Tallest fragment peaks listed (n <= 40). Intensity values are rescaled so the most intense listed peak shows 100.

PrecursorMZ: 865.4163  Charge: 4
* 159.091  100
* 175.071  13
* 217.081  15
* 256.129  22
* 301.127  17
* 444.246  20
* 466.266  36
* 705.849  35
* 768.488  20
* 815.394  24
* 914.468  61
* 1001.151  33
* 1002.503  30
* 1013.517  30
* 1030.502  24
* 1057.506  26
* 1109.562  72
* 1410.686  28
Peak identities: 159.091 = imm W, 175.071 = b2, 217.081 = internal ES, 256.129 = b3-H2O, 301.127 = internal WN, 466.266 = y4, 705.849 = y12^2, 815.394 = y7, 914.468 = y8, 1013.517 = y9, 1410.686 = y12
Assignment: SSVWNLESDSHPEIPAGELPYHVVAYDYGVK
Certainty: 60%
Measured neutral mass: 3457.636 Da

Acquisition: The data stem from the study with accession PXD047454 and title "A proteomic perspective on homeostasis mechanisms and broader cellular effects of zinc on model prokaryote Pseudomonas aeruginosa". This one is from Pseudomonas aeruginosa PAO1. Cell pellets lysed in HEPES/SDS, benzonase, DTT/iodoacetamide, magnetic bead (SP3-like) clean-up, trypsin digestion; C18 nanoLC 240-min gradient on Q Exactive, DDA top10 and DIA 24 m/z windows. The sample: material: cells; medium: M9 minimal medium; time: 16 h (mid-log phase). Proteins were cut into peptides with trypsin. These spectra were measured on Q Exactive.